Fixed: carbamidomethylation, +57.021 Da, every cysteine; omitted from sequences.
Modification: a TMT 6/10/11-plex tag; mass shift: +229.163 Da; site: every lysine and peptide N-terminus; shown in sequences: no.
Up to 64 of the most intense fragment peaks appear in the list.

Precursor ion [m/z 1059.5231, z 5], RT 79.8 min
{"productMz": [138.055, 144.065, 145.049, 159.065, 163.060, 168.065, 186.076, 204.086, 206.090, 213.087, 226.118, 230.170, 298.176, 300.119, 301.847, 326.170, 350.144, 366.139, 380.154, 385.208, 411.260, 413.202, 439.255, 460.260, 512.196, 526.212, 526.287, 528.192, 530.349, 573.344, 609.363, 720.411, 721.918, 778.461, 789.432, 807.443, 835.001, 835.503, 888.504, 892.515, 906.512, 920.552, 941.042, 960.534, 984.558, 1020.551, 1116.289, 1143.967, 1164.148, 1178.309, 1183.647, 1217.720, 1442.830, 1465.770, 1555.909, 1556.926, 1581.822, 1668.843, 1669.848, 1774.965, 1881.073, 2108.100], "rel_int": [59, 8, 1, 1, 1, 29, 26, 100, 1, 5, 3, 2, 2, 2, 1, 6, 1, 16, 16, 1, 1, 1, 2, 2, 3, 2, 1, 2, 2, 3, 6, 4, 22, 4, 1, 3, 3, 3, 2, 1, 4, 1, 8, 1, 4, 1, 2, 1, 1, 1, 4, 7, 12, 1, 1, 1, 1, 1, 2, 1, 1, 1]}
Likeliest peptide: none found
Precursor neutral mass: 5292.579 Da

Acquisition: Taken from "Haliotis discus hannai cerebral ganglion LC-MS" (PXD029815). The sample material stems from Haliotis discus hannai. Experimental condition: run type: fraction series; material: cerebral ganglion; time of day: 00:00 (group D) and 12:00 (group L) mixed in TMT set. Proteolytic enzyme: trypsin. Which instrument and fragmentation? LTQ FT and HCD.